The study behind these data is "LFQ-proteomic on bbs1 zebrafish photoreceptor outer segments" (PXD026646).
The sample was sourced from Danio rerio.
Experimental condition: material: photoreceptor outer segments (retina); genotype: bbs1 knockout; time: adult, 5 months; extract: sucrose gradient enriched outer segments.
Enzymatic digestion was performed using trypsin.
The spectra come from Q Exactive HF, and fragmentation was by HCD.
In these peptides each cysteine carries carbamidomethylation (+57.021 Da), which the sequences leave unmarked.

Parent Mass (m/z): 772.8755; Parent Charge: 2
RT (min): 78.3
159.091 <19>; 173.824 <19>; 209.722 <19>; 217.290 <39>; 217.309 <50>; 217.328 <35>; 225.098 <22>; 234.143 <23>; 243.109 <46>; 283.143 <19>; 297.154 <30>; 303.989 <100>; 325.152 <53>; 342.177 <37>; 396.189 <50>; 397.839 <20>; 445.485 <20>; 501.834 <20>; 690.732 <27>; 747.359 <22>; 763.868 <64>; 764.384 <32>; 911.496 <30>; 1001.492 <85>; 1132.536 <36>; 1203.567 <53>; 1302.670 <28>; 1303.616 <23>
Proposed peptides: {"QNVAMGYVETAFSK": "90%"}
Modifications: none
Calculated mass: 1543.7341 Da
Share of listed intensity explained: 49%
Backbone bonds with an ion: 5 of 13
Organism: Danio rerio
Labelled peaks: 225.098 = b2-H2O, 234.143 = y2, 243.109 = b2, 325.152 = b3-NH3, 342.177 = b3, 396.189 = b4-NH3, 763.868 = precursor-H2O++, 764.384 = y7-NH3, 1001.492 = y9, 1132.536 = y10, 1203.567 = y11